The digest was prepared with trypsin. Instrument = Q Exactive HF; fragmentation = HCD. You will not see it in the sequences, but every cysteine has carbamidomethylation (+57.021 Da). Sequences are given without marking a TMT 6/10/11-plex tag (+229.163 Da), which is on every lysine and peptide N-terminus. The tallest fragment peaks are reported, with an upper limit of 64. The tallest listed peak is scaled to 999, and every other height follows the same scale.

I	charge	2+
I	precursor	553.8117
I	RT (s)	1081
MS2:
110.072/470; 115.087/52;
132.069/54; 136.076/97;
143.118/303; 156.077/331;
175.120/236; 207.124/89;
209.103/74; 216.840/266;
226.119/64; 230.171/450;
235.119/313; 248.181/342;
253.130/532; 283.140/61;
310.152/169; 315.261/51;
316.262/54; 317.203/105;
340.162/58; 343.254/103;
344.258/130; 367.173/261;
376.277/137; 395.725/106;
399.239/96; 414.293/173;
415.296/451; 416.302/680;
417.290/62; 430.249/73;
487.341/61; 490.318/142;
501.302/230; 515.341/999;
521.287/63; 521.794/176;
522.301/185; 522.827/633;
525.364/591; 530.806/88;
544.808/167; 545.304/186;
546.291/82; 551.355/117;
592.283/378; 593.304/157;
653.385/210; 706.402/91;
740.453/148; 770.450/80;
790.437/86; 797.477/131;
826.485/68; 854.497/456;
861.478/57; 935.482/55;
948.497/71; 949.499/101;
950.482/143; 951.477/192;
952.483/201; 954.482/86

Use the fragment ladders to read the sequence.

Given a precursor m/z of 553.8117 and a charge of 2+, the neutral mass equals 1105.609 Da.

The y ions, taken from the C-terminus, build up from water plus a proton (19.018):
y1 156.077: +137.059 = H
y2 253.130: +97.053 = P
y3 310.152: +57.022 = G
y4 367.173: +57.021 = G
y6 592.283: +225.110 = a gap that fits P + Q (order open)
Remainder from the last y ion to MH+: 514.33 = a gap that this step does not resolve

b series, read from the N-terminus, starting from a proton (1.007):
b1 317.203: +316.196 = S with the terminal +229.16
b3 515.341: +198.138 = possibly V + V
b5 740.453: +225.112 = a gap that fits P + Q (order open)
b6 797.477: +57.024 = G
b7 854.497: +57.020 = G
Mass difference, last b ion to MH+ minus H2O: 234.11 = a gap that fits A + Y, or F + S, or H + P (order open)

Reading, N- to C-terminus: S[198.138][225.112]GGPH (unresolved stretches are given as masses).

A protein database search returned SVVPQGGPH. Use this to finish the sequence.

VV weighs 198.137, for the gap of 198.138.
PQ weighs 225.111, for the gap of 225.112.
Total: 1105.608 Da calculated, 1105.609 Da from the precursor.

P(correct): 0.99
Assigned peaks: 110.072 imm(H); 156.077 y1; 230.171 intact tag; 235.119 y2-H2O; 253.130 y2; 283.140 int. PQG; 310.152 y3; 317.203 b1; 340.162 int. PQGG; 367.173 y4; 487.341 a3; 515.341 b3; 544.808 precursor-H2O(2+); 545.304 precursor-NH3(2+); 592.283 y6; 740.453 b5; 797.477 b6; 854.497 b7